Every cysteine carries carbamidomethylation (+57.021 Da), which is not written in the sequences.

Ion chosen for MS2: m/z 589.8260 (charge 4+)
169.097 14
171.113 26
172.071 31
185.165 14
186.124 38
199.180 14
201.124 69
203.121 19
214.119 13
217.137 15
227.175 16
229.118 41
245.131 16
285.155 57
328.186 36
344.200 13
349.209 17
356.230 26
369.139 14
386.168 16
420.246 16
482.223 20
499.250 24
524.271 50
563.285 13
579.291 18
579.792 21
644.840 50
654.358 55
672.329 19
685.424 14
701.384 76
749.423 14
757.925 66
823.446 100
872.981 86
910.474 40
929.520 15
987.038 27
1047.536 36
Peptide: LGNVDIVMLLLQHGAQPHATTK
Reliability: 0.99
Formula: C104H174N30O30S | Theoretical neutral mass: 2355.2733 Da | Intensity explained: 88% | Bonds covered: 14 of 21 | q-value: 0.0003 | Protein match: Ankyrin (PSYICH_LOCUS1177, A0A9P0G6T4) | Position in protein: 483-504 | Observed mass: 2355.275 Da | Order taken from the database: L1-G2, L11-Q12, G14-Q16, P17-H18, T20-K22
Peak labels:
169.097 14 unassigned
171.113 26 b2
172.071 31 int GN
185.165 14 unassigned
186.124 38 int NV-CO
199.180 14 int LL-CO
201.124 69 int DI-CO
203.121 19 unassigned
214.119 13 int NV
217.137 15 int ML-CO
227.175 16 int LL
229.118 41 int DI
245.131 16 int ML
285.155 57 b3
328.186 36 int VDI
344.200 13 int IVM
349.209 17 y3
356.230 26 unassigned
369.139 14 unassigned
386.168 16 int GNVD
420.246 16 y4
482.223 20 b5-NH3
499.250 24 b5
524.271 50 y10^2+
563.285 13 unassigned
579.291 18 y11-H2O^2+
579.792 21 y11-NH3^2+
644.840 50 y12^2+
654.358 55 y6
672.329 19 unassigned
685.424 14 unassigned
701.384 76 y13^2+
749.423 14 unassigned
757.925 66 y14^2+
823.446 100 y15^2+
872.981 86 y16^2+
910.474 40 y9
929.520 15 y17^2+
987.038 27 y18^2+
1047.536 36 y10

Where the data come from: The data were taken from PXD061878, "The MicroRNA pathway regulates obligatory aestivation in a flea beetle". The material is from Psylliodes chrysocephalus. The sample: material: whole body, adult females (pool of 4). The digest was prepared with trypsin. Setup: Q Exactive, HCD.